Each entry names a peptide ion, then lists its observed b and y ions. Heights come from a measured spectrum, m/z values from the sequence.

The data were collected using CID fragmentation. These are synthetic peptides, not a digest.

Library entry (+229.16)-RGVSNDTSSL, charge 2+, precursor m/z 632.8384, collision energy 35
219.134	1	y2
372.222	2	b5 2+
386.271	2	b1
407.214	1	y4
429.735	100	b6 2+
480.259	6	b7 2+
523.775	11	b8 2+
542.361	2	b3
567.291	21	b9 2+
743.436	1	b5
858.463	3	b6
959.511	1	b7
1046.543	2	b8

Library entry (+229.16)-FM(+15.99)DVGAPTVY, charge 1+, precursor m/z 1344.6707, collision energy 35
377.239	1	b1
479.250	2	y4
524.274	3	b2
639.301	29	b3
738.369	23	b4
795.391	23	b5
866.428	100	b6
963.481	2	b7
968.439	1	y9
1064.528	18	b8
1163.597	71	b9

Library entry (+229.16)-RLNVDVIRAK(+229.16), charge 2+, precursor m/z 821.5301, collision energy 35
376.276	9	y1
386.271	9	b1
408.287	2	y5 2+
447.313	11	y2
463.785	1	b6 2+
499.355	3	b2
572.356	1	y8 2+
598.377	13	b8 2+
603.414	5	y3
613.398	6	b3
628.898	1	y9 2+
633.896	8	b9 2+
712.467	13	b4
716.498	6	y4
815.566	100	y5
827.494	71	b5
926.562	4	b6
930.593	11	y6
1029.662	4	y7
1039.646	3	b7
1143.705	7	y8
1195.747	5	b8
1256.789	21	y9
1266.784	5	b9

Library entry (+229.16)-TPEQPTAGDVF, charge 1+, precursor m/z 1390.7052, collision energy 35
557.313	13	b3
685.372	31	b4
706.341	12	y7
782.425	2	b5
834.399	2	y8
883.472	9	b6
954.509	17	b7
1011.531	7	b8
1060.495	33	y10
1126.558	100	b9
1225.626	41	b10

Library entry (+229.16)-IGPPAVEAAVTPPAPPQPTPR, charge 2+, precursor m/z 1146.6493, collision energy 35
343.254	4	b1
400.276	6	b2
470.272	2	y4
497.328	3	b3
664.870	1	y13 2+
665.418	11	b5
695.383	2	y6
764.487	13	b6
792.436	42	y7
863.473	2	y8
893.529	25	b7
947.015	12	y19 2+
960.526	8	y9
964.567	15	b8
975.526	2	y20 2+
1035.604	23	b9
1057.579	100	y10
1134.672	16	b10
1158.627	25	y11
1235.720	41	b11
1257.695	15	y12
1328.732	14	y13
1399.769	20	y14
1500.862	12	b14
1528.812	16	y15
1627.880	9	y16
1698.917	2	y17
1795.970	5	y18
1823.026	2	b17
1893.023	8	y19
1950.044	18	y20

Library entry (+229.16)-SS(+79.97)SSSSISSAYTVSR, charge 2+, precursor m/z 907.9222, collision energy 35
262.151	4	y2
317.202	13	b1
361.219	3	y3
462.267	10	y4
484.201	9	b2
492.261	3	y9 2+
535.777	7	y10 2+
571.233	6	b3
579.293	8	y11 2+
622.810	13	y12 2+
625.330	19	y5
658.265	10	b4
666.326	5	y13 2+
696.367	19	y6
745.297	20	b5
749.825	15	y14 2+
783.400	35	y7
832.329	43	b6
870.432	100	y8
945.413	9	b7
983.516	25	y9
1032.445	7	b8
1070.548	28	y10
1119.477	9	b9
1157.580	32	y11
1190.514	6	b10
1244.612	33	y12
1331.644	71	y13
1353.577	12	b11
1454.625	1	b12
1498.642	3	y14
1553.693	3	b13
1640.725	13	b14

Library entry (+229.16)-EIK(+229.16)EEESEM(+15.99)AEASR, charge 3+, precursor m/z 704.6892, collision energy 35
262.151	2	y2
333.188	41	y3
359.213	19	b1
415.281	20	b3 2+
462.231	3	y4
472.297	9	b2
479.802	64	b4 2+
533.268	12	y5
544.324	85	b5 2+
608.845	100	b6 2+
652.361	31	b7 2+
680.303	14	y6
716.882	52	b8 2+
790.400	25	b9 2+
809.346	4	y7
820.885	10	y12 2+
825.918	12	b10 2+
877.427	12	y13 2+
890.440	88	b11 2+
896.378	20	y8
925.958	29	b12 2+
969.474	43	b13 2+
1025.420	19	y9
1154.463	9	y10
1216.682	1	b6
1283.506	2	y11

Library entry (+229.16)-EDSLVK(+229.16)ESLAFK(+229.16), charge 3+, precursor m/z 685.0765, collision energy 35
359.213	14	b1
376.276	27	y1
474.240	72	b2
523.344	40	y2
561.272	11	b3
565.845	41	b6 2+
594.381	55	y3
630.366	91	b7 2+
640.903	26	y7 2+
673.882	24	b8 2+
674.356	25	b4
690.437	7	y8 2+
707.465	21	y4
730.424	38	b9 2+
746.979	13	y9 2+
765.943	79	b10 2+
773.424	18	b5
790.495	100	y10 2+
794.497	44	y5
839.477	27	b11 2+
848.008	42	y11 2+
923.540	14	y6
1130.682	2	b6
1259.725	1	b7
1280.798	2	y7
1346.757	1	b8
1459.841	2	b9
1530.878	1	b10

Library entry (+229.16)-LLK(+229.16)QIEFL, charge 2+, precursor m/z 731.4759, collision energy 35
343.254	5	b1
456.338	5	b2
471.331	27	b4 2+
527.873	26	b5 2+
592.394	100	b6 2+
665.929	47	b7 2+
813.596	4	b3
941.655	3	b4
1006.613	8	y6
1054.739	3	b5
1119.698	10	y7
1183.781	2	b6

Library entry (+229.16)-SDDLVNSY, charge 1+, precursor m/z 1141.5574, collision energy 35
432.229	23	b2
547.256	100	b3
660.340	57	b4
759.409	78	b5
873.452	61	b6
960.484	48	b7